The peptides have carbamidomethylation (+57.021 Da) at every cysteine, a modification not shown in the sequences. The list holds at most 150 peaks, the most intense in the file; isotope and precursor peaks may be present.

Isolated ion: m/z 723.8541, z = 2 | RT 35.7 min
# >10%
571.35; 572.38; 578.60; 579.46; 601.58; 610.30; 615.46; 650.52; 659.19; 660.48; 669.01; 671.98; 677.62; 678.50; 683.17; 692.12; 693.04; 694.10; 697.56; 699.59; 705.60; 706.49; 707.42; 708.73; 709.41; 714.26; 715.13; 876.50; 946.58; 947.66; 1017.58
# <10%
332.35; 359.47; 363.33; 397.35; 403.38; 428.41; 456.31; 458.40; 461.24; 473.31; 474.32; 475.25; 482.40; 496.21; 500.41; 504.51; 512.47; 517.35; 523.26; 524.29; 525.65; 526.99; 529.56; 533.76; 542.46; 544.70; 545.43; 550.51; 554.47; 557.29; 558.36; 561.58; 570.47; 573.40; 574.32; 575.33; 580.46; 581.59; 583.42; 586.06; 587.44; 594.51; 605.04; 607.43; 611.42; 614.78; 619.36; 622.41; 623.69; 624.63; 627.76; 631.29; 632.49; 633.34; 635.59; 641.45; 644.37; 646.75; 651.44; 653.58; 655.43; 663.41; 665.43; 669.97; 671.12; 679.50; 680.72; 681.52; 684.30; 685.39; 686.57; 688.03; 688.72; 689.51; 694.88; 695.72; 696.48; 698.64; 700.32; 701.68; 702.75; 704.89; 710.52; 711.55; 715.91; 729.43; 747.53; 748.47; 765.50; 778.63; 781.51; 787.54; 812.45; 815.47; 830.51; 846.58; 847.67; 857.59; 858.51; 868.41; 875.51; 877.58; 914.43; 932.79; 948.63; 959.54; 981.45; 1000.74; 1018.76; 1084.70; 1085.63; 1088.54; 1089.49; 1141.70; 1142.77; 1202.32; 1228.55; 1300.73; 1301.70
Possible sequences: {"M(ox)ASGHTFQPDLVK": "99%"}
Molecular formula: C63H99N17O20S | Monoisotopic mass: 1445.6973 Da | Mass error: -2.5 ppm | Share of listed intensity explained: 22% | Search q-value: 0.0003 | Order not shown by the fragments: A2-S3, P9-D10, L11-V12
Assigned peaks:
| m/z | ion |
|---|---|
| 359.47 | y3+ |
| 571.35 | y5+ |
| 699.59 | y6+ |
| 846.58 | y7+ |
| 947.66 | y8+ |
| 1084.70 | y9+ |
| 1141.70 | y10+ |
| 650.52 | y12++ |
| 363.33 | b4+ |
| 500.41 | b5+ |
| 748.47 | b7+ |
| 876.50 | b8+ |
| 1088.54 | b10+ |
| 1300.73 | b12+ |
| 482.40 | b5-H2O+ |
| 583.42 | b6-H2O+ |
| 858.51 | b8-H2O+ |
| 601.58 | b11++ or b6+ |
| 715.13 | precursor-H2O++ |
| 877.58 | b8+ M+1 |
| 948.63 | y8+ M+1 |
| 1085.63 | y9+ M+1 |
| 1089.49 | b10+ M+1 |

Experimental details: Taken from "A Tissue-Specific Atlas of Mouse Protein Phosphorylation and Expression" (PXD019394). The sample was obtained from Mus musculus. Sample conditions: run type: fraction series; material: brain; extract: whole proteome, in-gel tryptic digest; fraction: 6. The peptides come from proteins digested with trypsin. Precursors were fragmented using CID; instrument: LTQ Orbitrap. Fragments were measured at unit resolution, so match them within 0.5 m/z.